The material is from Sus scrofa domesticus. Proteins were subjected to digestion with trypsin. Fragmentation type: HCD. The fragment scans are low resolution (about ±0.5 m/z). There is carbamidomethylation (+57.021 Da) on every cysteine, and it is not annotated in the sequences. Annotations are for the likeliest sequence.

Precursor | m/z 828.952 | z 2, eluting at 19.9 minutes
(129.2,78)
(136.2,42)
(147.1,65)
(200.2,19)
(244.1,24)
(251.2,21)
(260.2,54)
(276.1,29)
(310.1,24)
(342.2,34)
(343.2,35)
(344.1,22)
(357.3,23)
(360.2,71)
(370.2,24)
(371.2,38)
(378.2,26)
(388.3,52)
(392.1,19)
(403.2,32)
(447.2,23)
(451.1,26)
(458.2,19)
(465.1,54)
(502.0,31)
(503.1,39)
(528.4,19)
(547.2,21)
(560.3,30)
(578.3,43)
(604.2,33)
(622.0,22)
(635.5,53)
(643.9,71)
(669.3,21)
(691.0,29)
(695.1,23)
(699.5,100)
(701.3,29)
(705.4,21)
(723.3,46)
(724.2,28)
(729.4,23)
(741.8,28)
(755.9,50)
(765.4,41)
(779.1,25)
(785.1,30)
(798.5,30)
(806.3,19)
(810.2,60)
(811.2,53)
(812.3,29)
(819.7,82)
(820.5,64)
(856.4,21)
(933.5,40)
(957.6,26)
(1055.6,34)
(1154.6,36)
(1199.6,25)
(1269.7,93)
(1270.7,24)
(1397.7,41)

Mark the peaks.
{"y1-H2O": 129.2, "y1": 147.1, "b2": 200.2, "y2": 260.2, "y3": 388.3, "b4": 458.2, "b9++": 528.4, "b11++": 635.5, "b12++": 699.5, "y12++": 729.4, "b13++": 755.9, "prec-H2O++": 819.7, "b7": 856.4, "y8": 957.6, "b9": 1055.6, "b10": 1154.6, "y10": 1199.6, "b11": 1269.7, "b11 isotope": 1270.7, "b12": 1397.7}

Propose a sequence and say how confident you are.
AKEELERQAVDQIK
Assignment confidence: very high, 98%

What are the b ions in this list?
b2, b4, b7, b9, b10, b11, b12 and b13.

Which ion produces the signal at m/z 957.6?
m/z 957.6 = y8; the last 8 residues (RQAVDQIK), charge 1+.

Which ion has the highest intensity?
Peak m/z 699.5 -> b12++: the first 12 residues (AKEELERQAVDQ), charge 2+.

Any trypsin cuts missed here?
2 missed, following K2 and R7.